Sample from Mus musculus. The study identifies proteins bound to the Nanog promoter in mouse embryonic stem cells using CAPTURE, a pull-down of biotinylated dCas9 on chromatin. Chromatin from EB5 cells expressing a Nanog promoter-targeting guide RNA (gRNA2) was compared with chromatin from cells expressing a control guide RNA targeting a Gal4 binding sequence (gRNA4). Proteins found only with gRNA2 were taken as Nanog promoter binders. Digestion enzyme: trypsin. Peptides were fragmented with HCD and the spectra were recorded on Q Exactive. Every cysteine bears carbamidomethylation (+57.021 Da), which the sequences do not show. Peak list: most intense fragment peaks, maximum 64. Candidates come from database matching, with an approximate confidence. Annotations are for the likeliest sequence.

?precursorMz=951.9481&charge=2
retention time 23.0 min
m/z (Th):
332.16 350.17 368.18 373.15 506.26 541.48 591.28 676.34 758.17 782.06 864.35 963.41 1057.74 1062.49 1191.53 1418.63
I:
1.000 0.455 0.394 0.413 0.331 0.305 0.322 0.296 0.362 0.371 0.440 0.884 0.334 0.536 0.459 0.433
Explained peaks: 368.18: y3 +FTT, 373.15: b3 +WGE, 864.35: b8, 963.41: b9 +V, 1062.49: b10 +V, 1191.53: b11 +E, 350.17: y3-H2O, 506.26: y5-H2O, 1418.63: b14-H2O
Top hit: WGEAGAEYVVESTGVFTT
How sure: probable
Mods: none; Molecular formula: C86H123N19O30; Error: +7.0 ppm; Bond coverage: 6 of 17; Measured neutral mass: 1901.882 Da; Peptide ends: one end was not made by the enzyme